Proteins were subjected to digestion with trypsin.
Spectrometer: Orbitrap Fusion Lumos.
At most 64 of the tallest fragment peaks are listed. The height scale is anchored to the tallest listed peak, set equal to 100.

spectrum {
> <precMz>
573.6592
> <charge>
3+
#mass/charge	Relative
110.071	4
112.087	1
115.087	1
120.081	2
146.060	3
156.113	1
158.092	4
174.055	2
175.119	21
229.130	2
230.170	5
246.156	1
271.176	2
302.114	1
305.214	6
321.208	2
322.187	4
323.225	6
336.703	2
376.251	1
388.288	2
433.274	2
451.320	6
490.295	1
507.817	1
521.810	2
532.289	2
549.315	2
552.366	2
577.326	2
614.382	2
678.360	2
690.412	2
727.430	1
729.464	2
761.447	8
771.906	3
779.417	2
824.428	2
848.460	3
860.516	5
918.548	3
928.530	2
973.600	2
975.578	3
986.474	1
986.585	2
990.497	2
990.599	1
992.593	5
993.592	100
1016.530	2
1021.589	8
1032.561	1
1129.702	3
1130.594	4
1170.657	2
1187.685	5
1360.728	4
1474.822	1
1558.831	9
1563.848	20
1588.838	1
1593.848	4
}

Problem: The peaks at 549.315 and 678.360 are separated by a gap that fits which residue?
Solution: The separation is 129.045, consistent with glutamate (E) at residue mass 129.043.

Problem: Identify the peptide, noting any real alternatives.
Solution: [+304.2071]-QRPGQGLEW[+3.9949]IAR (confidence 0.90)

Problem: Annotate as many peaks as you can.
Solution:
- 175.119: y1
- 305.214: intact tag
- 1360.728: b9
- 1130.594: y10
- 158.092: y1-17
- 848.460: y7
- 549.315: y4
- 532.289: y4-17
- 1170.657: b8
- 577.326: b8-17^2
- 678.360: y5
- 229.130: y2-17
- 433.274: b1
- 928.530: b6
- 246.156: y2
- 112.087: imm R-17

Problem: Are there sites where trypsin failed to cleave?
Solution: Count: 0.

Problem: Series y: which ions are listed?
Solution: y1, y2, y4, y5, y7 and y10.

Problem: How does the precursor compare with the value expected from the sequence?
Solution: With a calculated m/z of 573.6589, the error comes to +0.5 ppm.

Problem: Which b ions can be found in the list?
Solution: b1, b6, b8 and b9.